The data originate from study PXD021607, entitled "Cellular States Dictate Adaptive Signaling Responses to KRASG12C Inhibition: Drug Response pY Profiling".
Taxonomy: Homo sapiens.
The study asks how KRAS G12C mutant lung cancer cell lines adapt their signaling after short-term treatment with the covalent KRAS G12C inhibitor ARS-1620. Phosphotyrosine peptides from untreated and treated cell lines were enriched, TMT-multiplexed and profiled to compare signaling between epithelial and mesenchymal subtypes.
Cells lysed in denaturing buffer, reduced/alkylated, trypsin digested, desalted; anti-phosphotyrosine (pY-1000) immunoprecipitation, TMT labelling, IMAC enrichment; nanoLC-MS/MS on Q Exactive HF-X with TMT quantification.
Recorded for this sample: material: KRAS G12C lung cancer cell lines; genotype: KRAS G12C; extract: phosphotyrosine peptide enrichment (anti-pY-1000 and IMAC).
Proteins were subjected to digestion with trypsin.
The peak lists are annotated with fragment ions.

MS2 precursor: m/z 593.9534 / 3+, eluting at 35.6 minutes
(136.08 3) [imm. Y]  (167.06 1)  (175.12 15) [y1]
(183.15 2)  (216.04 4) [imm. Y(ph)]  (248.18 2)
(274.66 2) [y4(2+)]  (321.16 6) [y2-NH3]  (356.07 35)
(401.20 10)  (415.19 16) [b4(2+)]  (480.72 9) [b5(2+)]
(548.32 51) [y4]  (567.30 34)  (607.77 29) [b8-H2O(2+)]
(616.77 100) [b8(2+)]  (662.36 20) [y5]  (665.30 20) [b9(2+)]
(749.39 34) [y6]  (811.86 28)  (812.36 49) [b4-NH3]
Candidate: (tmt)-ARY(ph)EMASNPLYR
Assignment confidence: 99%
Also possible: none found
Mods: a TMT 6/10/11-plex tag on the N-terminus and phosphorylation on Y3 | Calculated mass: 1778.8378 Da | Precursor error: +0.3 ppm | Share of listed intensity explained: 76% | Bond coverage: 7 of 11 | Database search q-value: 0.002 | Stretches of unproven order: A1-E4, L10-Y11